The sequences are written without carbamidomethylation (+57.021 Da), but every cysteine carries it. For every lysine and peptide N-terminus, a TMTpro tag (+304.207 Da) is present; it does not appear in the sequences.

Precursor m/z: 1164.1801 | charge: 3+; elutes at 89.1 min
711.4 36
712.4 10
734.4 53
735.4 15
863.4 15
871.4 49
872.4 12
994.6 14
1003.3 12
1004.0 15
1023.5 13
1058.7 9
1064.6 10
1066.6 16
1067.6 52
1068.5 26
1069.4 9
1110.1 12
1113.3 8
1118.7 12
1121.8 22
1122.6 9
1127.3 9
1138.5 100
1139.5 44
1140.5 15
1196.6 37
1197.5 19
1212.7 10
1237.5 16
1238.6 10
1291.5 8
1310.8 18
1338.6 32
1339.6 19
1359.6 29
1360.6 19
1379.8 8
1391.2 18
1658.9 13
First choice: CFVCPVEYNN(deam)DTNSFTVDCEPSDLFR
Conf.: 35%
Other contenders: CFVCPVEYNNDTN(deam)SFTVDCEPSDLFR - 25%; CFVCPVEYN(deam)NDTNSFTVDCEPSDLFR - 20%; other - 20%
Positional isomers that this scan does not fully resolve.
What each peak is, assuming the first:
ion	m/z
b3	711.4
b3 M+1	712.4
y6	734.4
y6 M+1	735.4
y7	863.4
b4	871.4
b4 M+1	872.4
b14-H2O++	994.6
b14++	1003.3
y8	1023.5
y18++	1066.6
b6	1067.6
b6 M+1	1068.5
b16-H2O++	1118.7
b16++	1127.3
y9	1138.5
y9 M+1	1139.5
b7	1196.6
b7 M+1	1197.5
y20++	1212.7
y10	1237.5
y10 M+1	1238.6
y22++	1310.8
y11	1338.6
y11 M+1	1339.6
b8	1359.6
b8 M+1	1360.6
b25++	1658.9

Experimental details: Biological source: Homo sapiens. Sample conditions: material: retina (macular punch inferior to fovea); mixed in multiplex: post-mortem interval 12 h and 18 h, 7 donors; fraction: high pH fraction 22% acetonitrile. Digestion: trypsin. Fragmentation: CID; instrument: Orbitrap Eclipse. Fragment tolerance: 0.5 m/z.